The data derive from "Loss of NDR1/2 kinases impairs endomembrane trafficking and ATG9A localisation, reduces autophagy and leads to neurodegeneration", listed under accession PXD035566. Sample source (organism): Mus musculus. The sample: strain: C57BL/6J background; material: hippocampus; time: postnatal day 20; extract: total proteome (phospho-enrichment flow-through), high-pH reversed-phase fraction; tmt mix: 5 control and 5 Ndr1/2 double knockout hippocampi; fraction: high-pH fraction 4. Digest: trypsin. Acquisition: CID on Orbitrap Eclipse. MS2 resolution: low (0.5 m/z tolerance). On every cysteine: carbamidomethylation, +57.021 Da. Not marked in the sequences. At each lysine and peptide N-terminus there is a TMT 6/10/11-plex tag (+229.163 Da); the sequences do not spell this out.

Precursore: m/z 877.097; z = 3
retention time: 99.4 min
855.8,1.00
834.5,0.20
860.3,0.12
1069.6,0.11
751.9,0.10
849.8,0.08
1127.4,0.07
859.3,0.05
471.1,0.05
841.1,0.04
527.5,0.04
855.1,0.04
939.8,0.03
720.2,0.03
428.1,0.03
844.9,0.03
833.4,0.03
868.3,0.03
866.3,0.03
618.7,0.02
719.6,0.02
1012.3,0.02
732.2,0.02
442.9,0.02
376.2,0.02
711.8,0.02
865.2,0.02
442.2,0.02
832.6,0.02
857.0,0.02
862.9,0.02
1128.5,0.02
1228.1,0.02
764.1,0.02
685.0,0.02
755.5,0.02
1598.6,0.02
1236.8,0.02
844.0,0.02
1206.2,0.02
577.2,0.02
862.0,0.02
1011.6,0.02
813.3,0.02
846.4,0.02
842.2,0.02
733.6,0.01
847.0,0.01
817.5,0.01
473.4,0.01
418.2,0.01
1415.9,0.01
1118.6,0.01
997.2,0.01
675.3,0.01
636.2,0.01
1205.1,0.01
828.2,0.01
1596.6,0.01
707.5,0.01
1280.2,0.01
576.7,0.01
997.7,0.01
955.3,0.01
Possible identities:
  TSCEFTGDILRTPVSEDM[Oxidation]LGR [90%]
Protein match: V-type proton ATPase subunit B, brain isoform (Atp6v1b2, P62814)
Location: 110-130
Species: Mus musculus
Fragment assignments:
* 751.9 = y13++
* 1069.6 = b17++
* 1127.4 = b8
* 1128.5 = b8 iso1
* 1228.1 = b20++